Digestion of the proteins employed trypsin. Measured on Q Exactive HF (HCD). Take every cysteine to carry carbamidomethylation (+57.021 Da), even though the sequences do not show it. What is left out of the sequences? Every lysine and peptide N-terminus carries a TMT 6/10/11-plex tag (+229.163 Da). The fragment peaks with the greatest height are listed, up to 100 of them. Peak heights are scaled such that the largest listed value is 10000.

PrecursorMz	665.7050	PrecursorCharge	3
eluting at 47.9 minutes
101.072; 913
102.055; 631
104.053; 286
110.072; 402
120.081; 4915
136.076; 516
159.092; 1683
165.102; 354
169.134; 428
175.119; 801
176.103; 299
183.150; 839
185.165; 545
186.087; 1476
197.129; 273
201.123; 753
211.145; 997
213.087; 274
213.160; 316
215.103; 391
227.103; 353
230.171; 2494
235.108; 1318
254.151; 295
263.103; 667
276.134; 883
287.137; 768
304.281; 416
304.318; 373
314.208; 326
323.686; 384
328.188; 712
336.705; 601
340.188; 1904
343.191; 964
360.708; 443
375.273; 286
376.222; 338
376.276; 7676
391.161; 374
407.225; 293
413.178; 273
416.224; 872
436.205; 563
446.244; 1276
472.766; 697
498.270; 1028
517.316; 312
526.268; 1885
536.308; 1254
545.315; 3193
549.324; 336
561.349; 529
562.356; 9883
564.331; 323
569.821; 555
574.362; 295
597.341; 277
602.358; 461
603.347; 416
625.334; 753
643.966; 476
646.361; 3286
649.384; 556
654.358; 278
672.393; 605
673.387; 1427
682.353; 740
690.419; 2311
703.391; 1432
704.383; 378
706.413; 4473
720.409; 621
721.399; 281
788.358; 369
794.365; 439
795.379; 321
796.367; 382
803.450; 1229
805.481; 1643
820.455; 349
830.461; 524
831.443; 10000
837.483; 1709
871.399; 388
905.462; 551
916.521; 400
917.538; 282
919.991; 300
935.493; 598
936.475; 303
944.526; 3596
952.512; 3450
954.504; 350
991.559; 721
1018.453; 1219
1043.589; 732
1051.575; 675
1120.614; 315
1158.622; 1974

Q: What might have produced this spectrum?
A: SEVTGQLVDFQWK
Certainty: 99%

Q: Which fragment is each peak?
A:
m/z 376.28: y_1
m/z 562.36: y_2
m/z 690.42: y_3
m/z 837.48: y_4
m/z 952.51: y_5
m/z 1051.58: y_6
m/z 446.24: b_2
m/z 545.32: b_3
m/z 646.36: b_4
m/z 703.39: b_5
m/z 831.44: b_6
m/z 944.53: b_7
m/z 1043.59: b_8
m/z 1158.62: b_9
m/z 673.39: y_3-NH3
m/z 820.46: y_4-NH3
m/z 935.49: y_5-NH3
m/z 517.32: a_3
m/z 803.45: a_6
m/z 185.17: internal LV-CO
m/z 186.09: internal GQ
m/z 201.12: internal VT
m/z 213.16: internal LV
m/z 215.10: internal VD
m/z 235.11: internal DF-CO
m/z 263.10: internal DF
m/z 276.13: internal FQ
m/z 287.14: internal TGQ
m/z 328.19: internal LVD
m/z 391.16: internal DFQ
m/z 101.07: Imm-Q
m/z 102.06: Imm-E
m/z 120.08: Imm-F
m/z 159.09: Imm-W
m/z 230.17: whole tag

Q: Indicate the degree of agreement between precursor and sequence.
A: theoretical_mz=665.7032; error=+2.7 ppm.

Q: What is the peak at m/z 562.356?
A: m/z 562.356 is assigned as y_2, that is, the last 2 residues (WK), charge 1+.